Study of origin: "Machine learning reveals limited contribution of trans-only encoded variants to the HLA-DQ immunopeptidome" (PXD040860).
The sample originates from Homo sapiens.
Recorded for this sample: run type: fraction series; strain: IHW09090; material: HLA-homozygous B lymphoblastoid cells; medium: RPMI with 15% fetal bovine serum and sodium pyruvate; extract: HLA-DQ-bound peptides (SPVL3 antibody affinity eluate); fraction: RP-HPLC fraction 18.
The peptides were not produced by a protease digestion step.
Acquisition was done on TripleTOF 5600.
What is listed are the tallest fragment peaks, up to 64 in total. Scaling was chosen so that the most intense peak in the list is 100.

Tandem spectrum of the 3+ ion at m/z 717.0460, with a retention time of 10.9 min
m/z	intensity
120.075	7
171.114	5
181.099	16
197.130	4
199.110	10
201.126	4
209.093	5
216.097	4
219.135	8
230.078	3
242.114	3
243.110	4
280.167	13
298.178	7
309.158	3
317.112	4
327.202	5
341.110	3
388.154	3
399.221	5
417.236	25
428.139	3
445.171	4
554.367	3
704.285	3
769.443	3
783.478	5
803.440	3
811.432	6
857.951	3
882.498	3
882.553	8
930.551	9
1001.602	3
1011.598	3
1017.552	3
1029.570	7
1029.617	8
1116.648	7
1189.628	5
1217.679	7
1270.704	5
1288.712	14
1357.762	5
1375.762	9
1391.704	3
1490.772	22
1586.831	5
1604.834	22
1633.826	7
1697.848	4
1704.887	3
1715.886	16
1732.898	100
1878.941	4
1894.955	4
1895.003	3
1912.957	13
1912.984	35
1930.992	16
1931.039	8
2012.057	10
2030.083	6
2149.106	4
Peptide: VPTKKSQIFSTASDNQPTVT - 0.99
PTMs: none
Mass error: +4.6 ppm
Matched intensity: 77%
Bonds covered: 14 of 19
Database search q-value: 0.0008
Source protein: Endoplasmic reticulum chaperone BiP (HSPA5, P11021)
Residues: 443-462
Neutral mass: 2148.116 Da
Residues whose order the peaks leave open: V1-P2, S6-I8, P17-T18
What each peak is: 219.135 y2, 417.236 y4, 197.130 b2, 298.178 b3, 554.367 b5, 882.553 b8, 1029.617 b9, 1116.648 b10, 1217.679 b11, 1288.712 b12, 1375.762 b13, 1490.772 b14, 1604.834 b15, 1732.898 b16, 1930.992 b18, 2030.083 b19, 201.126 y2-H2O, 399.221 y4-H2O, 280.167 b3-H2O, 1011.598 b9-H2O, 1270.704 b12-H2O, 1357.762 b13-H2O, 1586.831 b15-H2O, 1715.886 b16-NH3, 857.951 b16-H2O++, 1912.984 b18-H2O, 2012.057 b19-H2O, 1704.887 a16, 171.114 internal-PT-CO, 181.099 internal-PT-H2O, 199.110 internal-PT, 216.097 internal-SQ, 230.078 internal-DN, 243.110 internal-NQ, 317.112 internal-SDN, 327.202 internal-PTK, 445.171 internal-SDNQ